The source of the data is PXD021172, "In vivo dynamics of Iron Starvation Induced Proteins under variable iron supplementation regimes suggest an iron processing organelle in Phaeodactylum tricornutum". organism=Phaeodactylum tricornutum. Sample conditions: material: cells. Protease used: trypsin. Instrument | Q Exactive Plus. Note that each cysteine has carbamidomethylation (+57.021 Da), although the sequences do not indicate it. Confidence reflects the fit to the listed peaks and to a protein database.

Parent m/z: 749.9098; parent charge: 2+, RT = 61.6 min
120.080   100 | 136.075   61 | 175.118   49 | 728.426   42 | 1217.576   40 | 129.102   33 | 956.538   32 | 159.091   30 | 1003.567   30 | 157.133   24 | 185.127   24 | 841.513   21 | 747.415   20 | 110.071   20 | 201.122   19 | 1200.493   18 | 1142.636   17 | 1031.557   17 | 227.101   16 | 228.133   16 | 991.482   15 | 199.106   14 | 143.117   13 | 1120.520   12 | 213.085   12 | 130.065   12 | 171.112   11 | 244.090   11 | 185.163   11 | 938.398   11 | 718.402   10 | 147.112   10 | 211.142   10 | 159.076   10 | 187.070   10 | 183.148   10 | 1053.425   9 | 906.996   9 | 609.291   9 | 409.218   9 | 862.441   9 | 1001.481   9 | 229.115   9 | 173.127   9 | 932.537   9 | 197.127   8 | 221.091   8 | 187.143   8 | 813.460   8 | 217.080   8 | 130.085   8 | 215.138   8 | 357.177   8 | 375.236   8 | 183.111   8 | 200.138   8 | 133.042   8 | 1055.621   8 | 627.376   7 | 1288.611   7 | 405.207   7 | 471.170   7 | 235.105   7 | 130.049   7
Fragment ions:
- y1 +R, 175.118
- y3 +TE, 405.207
- y6 +PLL, 728.426
- y7 +L, 841.513
- y8 +D, 956.538
- y10 +SV, 1142.636
- b2 +LG, 171.112
- b3 +G, 228.133
- b4 +E, 357.177
- a2, 143.117
- a3, 200.138
- internal GGE, 244.090
Candidate: LGGESVDLPLLTER
Confidence: secure
Mods: none; Molecular formula: C65H111N17O23; Mass error: +0.8 ppm; Bond coverage: 8 of 13; Neutral mass: 1497.805 Da